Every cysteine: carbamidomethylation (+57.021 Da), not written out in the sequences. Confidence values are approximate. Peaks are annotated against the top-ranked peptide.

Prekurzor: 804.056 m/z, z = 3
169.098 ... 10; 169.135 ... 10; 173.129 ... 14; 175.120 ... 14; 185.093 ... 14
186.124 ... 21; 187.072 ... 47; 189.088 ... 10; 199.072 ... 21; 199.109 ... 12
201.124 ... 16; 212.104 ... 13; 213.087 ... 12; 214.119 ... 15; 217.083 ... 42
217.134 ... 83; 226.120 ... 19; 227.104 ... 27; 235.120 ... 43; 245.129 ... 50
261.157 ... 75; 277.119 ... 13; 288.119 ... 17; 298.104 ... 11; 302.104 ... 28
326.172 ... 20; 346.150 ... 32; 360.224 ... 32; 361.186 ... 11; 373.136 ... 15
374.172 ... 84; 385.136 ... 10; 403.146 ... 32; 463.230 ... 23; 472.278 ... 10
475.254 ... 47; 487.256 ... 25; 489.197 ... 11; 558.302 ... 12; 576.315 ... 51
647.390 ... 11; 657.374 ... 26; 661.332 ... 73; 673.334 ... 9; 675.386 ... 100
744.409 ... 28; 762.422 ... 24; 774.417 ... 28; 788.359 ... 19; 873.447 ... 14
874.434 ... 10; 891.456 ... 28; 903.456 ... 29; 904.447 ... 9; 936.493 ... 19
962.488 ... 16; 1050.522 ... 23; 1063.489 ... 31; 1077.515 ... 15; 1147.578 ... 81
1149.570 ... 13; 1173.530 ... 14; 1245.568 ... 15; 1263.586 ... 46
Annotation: 261.16 = y2 | 360.22 = y3 | 475.25 = y4 | 661.33 = y5 | 774.42 = y6 | 903.46 = y7 | 1050.52 = y8 | 1147.58 = y9 | 235.12 = b2 | 463.23 = b4 | 576.32 = b5 | 675.39 = b6 | 762.42 = b7 | 891.46 = b8 | 962.49 = b9 | 1077.52 = b10 | 1263.59 = b12 | 346.15 = b3-H2O | 558.30 = b5-H2O | 657.37 = b6-H2O | 744.41 = b7-H2O | 873.45 = b8-H2O | 1245.57 = b12-H2O | 647.39 = a6 | 185.09 = internal DP-CO | 186.12 = internal VN-CO | 187.07 = internal AD | 189.09 = internal SE-CO | 199.07 = internal SE-H2O | 199.11 = internal PE-CO | 213.09 = internal DP | 214.12 = internal VN | 217.08 = internal SE | 217.13 = internal PF-CO | 227.10 = internal PE | 245.13 = internal PF | 277.12 = internal FE | 288.12 = internal SEA | 326.17 = internal PEV | 373.14 = internal ADAD | 374.17 = internal PFE | 403.15 = internal SEAD | 487.26 = internal PFEI | 489.20 = internal DPFE | 673.33 = internal PFEIW | 788.36 = internal PFEIWD
Candidate: HPEVLVSEADADPFEIWDVNK (very strong, 99%)
Modifications: none
Theoretical neutral mass: 2409.1489 Da
Explained intensity: 85%
Bond coverage: 16 of 20
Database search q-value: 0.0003
From protein: Uncharacterized protein (SMACR_06411, A0A8S8ZEP7)
Protein's organism: Sordaria macrospora
Neutral mass: 2409.146 Da

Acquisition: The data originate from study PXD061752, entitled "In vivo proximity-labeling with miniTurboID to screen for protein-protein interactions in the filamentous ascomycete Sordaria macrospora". The biological source of the sample is Sordaria macrospora. Sample details: material: mycelium, biotin affinity-enriched proteins; medium: Biomalt maize medium. For digestion, trypsin was used. The spectra were recorded on Q Exactive HF. Peaks come from MaxQuant's processed lists, in which most multiply charged fragments are given as 1+.